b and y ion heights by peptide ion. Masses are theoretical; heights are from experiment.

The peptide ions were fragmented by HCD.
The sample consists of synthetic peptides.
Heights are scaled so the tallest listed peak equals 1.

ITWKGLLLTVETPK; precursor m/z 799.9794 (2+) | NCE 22
215.14, 0.09 b2
244.17, 0.49 y2
345.21, 0.28 y3
401.22, 0.07 b3
474.26, 0.11 y4
529.31, 0.27 b4
573.32, 0.12 y5
586.33, 0.09 b5
599.87, 0.20 y11(2+)
674.37, 0.29 y6
692.91, 0.85 y12(2+)
699.42, 0.23 b6
743.44, 0.26 y13(2+)
787.46, 0.38 y7
812.50, 0.22 b7
900.54, 0.25 y8
925.59, 0.19 b8
1013.62, 0.15 y9
1026.63, 0.10 b9
1070.65, 1.00 y10
1125.70, 0.06 b10
1198.74, 0.14 y11
1254.75, 0.17 b11
1355.79, 0.19 b12
1384.82, 0.04 y12

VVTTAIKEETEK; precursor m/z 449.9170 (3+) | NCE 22
199.14, 0.13 b2
474.26, 0.03 y8(2+)
524.78, 0.05 y9(2+)
575.30, 1.00 y10(2+)
624.84, 0.23 y11(2+)
763.38, 0.01 y6

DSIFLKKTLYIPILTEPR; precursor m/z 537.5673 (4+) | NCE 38
175.12, 0.27 y1
203.07, 0.12 b2
251.63, 0.02 y4(2+)
272.17, 1.00 y2
308.18, 0.02 y5(2+)
316.15, 0.21 b3
401.21, 0.12 y3
413.25, 0.03 y7(2+)
463.22, 0.14 b4
502.26, 0.83 y4
576.30, 0.03 b5
605.35, 0.03 b10(2+)
615.35, 0.67 y5
661.89, 0.04 b11(2+)
710.42, 0.07 b12(2+)
728.43, 0.07 y6
825.48, 0.07 y7
1209.69, 0.03 b10